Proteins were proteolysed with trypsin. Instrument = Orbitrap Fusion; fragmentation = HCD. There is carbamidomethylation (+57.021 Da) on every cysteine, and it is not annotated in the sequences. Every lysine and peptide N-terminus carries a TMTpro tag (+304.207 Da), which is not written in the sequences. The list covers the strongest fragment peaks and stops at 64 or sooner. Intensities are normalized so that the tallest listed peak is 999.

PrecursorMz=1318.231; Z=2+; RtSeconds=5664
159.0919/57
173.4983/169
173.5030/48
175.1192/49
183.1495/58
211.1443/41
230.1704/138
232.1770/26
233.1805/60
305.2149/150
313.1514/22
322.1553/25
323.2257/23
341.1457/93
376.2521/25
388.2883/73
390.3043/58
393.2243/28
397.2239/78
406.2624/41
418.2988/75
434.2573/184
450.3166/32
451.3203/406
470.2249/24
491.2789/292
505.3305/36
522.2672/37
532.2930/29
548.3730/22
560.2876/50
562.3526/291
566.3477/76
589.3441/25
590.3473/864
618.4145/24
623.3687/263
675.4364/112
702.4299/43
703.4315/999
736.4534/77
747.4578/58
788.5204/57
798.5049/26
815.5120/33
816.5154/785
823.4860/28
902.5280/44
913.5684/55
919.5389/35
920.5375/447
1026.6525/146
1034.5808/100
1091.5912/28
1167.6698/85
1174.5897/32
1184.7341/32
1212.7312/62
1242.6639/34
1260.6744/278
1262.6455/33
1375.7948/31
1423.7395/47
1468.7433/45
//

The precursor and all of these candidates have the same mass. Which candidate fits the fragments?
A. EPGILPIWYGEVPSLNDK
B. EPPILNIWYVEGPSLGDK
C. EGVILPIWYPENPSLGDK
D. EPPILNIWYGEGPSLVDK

EGVILPIWYPENPSLGDK, choice C. The b and y ion matches total 3 for A, 7 for B, 18 for C and 3 for D.

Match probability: 0.99
Identified fragments: 159.09 is imm. W, 183.15 is internal LP-CO, 211.14 is internal LP, 305.21 is intact tag, 341.15 is internal PEN, 397.22 is internal PIW, 406.26 is a1, 434.26 is b1, 451.32 is y1, 470.22 is internal PSLGD, 491.28 is b2, 560.29 is internal PIWY, 562.35 is a3, 566.35 is y2, 590.35 is b3, 623.37 is y3, 675.44 is a4, 703.43 is b4, 736.45 is y4, 788.52 is a5, 798.50 is b5-H2O, 816.52 is b5, 823.49 is y5, 902.53 is y6-H2O, 913.57 is b6, 920.54 is y6, 1026.65 is b7, 1034.58 is y7, 1184.73 is a8, 1212.73 is b8, 1242.66 is y9-H2O, 1260.67 is y9, 1375.79 is b9, 1423.74 is y10